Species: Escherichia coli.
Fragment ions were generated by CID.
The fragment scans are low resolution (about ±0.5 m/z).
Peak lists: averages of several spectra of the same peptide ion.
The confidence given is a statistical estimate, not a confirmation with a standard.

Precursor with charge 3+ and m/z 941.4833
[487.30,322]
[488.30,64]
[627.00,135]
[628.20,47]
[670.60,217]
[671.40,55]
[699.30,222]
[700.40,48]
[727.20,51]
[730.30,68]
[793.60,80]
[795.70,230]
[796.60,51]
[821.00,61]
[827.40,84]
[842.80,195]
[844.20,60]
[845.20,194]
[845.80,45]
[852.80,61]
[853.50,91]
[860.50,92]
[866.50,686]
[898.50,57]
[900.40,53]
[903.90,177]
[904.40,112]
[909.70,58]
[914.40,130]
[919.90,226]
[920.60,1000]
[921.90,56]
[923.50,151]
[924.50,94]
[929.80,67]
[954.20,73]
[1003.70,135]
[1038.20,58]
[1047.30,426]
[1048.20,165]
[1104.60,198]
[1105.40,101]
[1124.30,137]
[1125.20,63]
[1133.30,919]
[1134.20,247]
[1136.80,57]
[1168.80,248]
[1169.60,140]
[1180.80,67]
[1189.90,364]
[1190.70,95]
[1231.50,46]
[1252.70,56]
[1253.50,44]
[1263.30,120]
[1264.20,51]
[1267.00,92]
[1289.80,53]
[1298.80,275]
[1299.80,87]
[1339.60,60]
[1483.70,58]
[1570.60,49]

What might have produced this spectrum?
1. ILAM(ox)LGDSVTTDHISPAGSIKPDSPAGR - secure

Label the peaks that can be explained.
487.30 (y5), 488.30 (y5 M+1), 627.00 (y13(2+)), 670.60 (y14(2+)), 699.30 (y7), 700.40 (y7 M+1), 727.20 (y15(2+)), 730.30 (b7), 793.60 (y24(3+)), 795.70 (y16(2+)), 827.40 (y8), 842.80 (y25(3+)), 852.80 (y17(2+)), 866.50 (y26(3+)), 903.90 (y18(2+) or y27(3+)), 923.50 (y9-NH3), 924.50 (y9-NH3 M+1), 954.20 (y19(2+)), 1003.70 (y20(2+)), 1038.20 (y21-H2O(2+)), 1047.30 (y21(2+)), 1104.60 (y22(2+)), 1124.30 (y23-H2O(2+)), 1133.30 (y23(2+)), 1168.80 (b23(2+)), 1189.90 (y24(2+)), 1252.70 (y13), 1253.50 (y13 M+1), 1263.30 (y25(2+)), 1289.80 (y26-H2O(2+)), 1298.80 (y26(2+)), 1339.60 (y14), 1483.70 (b14), 1570.60 (b15)